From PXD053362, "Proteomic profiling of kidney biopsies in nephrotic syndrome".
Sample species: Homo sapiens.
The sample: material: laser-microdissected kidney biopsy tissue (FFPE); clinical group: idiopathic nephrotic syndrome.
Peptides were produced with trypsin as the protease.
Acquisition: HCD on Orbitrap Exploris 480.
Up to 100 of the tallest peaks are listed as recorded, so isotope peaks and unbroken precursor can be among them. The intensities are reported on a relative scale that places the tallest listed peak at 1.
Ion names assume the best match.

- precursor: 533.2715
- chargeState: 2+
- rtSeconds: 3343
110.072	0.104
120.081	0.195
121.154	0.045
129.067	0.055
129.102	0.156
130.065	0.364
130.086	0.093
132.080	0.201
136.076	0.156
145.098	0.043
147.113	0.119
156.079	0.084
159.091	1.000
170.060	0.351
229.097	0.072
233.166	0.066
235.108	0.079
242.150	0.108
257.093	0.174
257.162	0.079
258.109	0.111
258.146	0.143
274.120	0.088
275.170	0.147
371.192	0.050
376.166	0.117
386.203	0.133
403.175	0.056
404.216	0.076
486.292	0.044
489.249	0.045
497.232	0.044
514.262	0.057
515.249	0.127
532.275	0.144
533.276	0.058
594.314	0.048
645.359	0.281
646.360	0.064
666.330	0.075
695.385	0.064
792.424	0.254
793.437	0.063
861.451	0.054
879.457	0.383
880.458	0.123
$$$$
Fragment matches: 159.091 (immonium W), 879.457 (y7+), 645.359 (y5+), 792.424 (y6+), 120.081 (immonium F), 129.102 (y1-H2O+), 275.170 (y2+), 258.146 (y2-NH3+), 386.203 (y3-H2O+), 515.249 (y4-NH3+), 880.458 (y7+ isotope), 147.113 (y1+), 258.109 (int. QE), 242.150 (int. LQ), 130.086 (y1-NH3+), 274.120 (b2+), 235.108 (int. SF), 257.162 (y2-H2O+), 404.216 (y3+), 646.360 (y5+ isotope), 533.276 (precursor++), 514.262 (y4-H2O+), 403.175 (b3-H2O+), 861.451 (y7-H2O+), 371.192 (int. LQE)
Ranked matches:
1. WSFLQEQK (high, 99%)
PTMs: none; Calculated mass: 1064.5291 Da; Error: -0.6 ppm; Matched intensity: 63%; Backbone bonds with an ion: 6 of 7; From protein: Keratin, type II cuticular Hb4 (KRT84, Q9NSB2); Position in protein: 197-204; Organism: Homo sapiens; Neutral mass: 1064.528 Da